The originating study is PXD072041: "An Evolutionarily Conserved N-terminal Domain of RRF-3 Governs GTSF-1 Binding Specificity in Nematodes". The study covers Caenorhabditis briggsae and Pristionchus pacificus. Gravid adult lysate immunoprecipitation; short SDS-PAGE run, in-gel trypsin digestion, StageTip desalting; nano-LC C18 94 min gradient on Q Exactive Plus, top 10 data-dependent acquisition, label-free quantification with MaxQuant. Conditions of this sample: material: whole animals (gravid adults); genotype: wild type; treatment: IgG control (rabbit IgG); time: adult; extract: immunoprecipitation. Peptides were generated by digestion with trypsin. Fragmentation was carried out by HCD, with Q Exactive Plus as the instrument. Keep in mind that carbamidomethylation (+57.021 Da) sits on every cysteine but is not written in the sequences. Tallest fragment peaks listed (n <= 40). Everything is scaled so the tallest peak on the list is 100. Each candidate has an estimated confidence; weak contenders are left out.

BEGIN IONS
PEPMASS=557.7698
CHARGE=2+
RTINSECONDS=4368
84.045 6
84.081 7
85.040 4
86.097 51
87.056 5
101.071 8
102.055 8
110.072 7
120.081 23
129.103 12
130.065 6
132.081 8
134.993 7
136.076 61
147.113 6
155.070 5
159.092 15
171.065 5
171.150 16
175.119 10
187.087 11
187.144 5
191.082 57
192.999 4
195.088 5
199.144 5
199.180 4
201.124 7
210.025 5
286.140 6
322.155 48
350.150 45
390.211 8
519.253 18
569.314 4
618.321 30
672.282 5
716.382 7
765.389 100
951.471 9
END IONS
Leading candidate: YWFVESQR, probability 99%
Modified residues: none; Chemical formula: C53H71N13O14; Precursor error: +0.6 ppm; Matched intensity: 60%; Order taken from the database: S6-Q7
Interpreted peaks: 175.119: y1 +R | 390.211: y3 +SQ | 519.253: y4 +E | 618.321: y5 +V | 765.389: y6 +F | 951.471: y7 +W | 350.150: b2 +YW | 322.155: a2 | 84.045: E-H2O immonium | 101.071: Q immonium | 102.055: E immonium | 120.081: F immonium | 136.076: Y immonium | 159.092: W immonium